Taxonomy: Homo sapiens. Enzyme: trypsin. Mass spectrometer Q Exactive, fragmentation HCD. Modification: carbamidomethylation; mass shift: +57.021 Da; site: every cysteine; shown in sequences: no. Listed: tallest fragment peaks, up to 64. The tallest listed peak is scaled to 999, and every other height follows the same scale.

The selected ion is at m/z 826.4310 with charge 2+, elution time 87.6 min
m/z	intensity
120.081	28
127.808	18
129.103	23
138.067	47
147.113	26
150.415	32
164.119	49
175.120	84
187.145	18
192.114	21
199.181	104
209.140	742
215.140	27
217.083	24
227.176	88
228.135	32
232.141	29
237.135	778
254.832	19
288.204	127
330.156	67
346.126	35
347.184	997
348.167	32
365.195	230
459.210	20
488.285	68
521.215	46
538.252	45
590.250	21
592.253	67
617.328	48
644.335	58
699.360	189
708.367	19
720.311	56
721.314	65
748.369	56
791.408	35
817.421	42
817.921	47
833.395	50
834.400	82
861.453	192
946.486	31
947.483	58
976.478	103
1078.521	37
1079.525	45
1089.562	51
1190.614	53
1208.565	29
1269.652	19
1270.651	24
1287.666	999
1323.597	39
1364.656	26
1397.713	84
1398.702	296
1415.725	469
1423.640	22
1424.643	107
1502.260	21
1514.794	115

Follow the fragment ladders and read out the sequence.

The precursor appears at m/z 826.4310 with charge 2+; its neutral mass is 1650.847 Da.

y series, read from the C-terminus, starting from water plus a proton (19.018):
y1 175.120: +156.102 = R
y2 288.204: +113.084 = L/I
y4 488.285: +200.081 = a gap that could be A + E
y5 617.328: +129.043 = E
y6 748.369: +131.041 = M
y7 861.453: +113.084 = L/I
y8 976.478: +115.025 = D
y9 1089.562: +113.084 = L/I
y10 1190.614: +101.052 = T
y11 1287.666: +97.052 = P
y12 1415.725: +128.059 = Q
y13 1514.794: +99.069 = V
Delta mass, final y ion to intact peptide (MH+): 137.06 = H

b ladder from the N-terminus, baseline proton = 1.007:
b2 237.135: +236.128 = a gap that could be H + V
b3 365.195: +128.060 = Q
b? 791.408: +426.213 = an unassigned stretch
b? 1364.656: +573.248 = an unassigned stretch
Difference between MH+ less water and the last b ion: 269.19 = a gap that could be L/I + R

These steps get as far as HVQPTLDLME<gap 200.081>LR, leaving the gaps open. Read L as L or I.

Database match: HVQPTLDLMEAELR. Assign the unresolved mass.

- AE: calculated 200.080, observed 200.081
The peptide's calculated mass is 1650.840 Da.

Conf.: 99%
Fragment matches: 175.120 = y1 | 288.204 = y2 | 488.285 = y4 | 617.328 = y5 | 748.369 = y6 | 861.453 = y7 | 976.478 = y8 | 1089.562 = y9 | 1190.614 = y10 | 1287.666 = y11 | 644.335 = y11++ | 1415.725 = y12 | 708.367 = y12++ | 1514.794 = y13 | 237.135 = b2 | 365.195 = b3 | 791.408 = b7 | 1364.656 = b12 | 1269.652 = y11-H2O | 1270.651 = y11-NH3 | 1397.713 = y12-H2O | 1398.702 = y12-NH3 | 699.360 = y12-H2O++ | 347.184 = b3-H2O | 348.167 = b3-NH3 | 209.140 = a2 | 817.421 = prec-H2O++ | 817.921 = prec-NH3++ | 187.145 = internal TL-CO | 215.140 = internal TL | 228.135 = internal VQ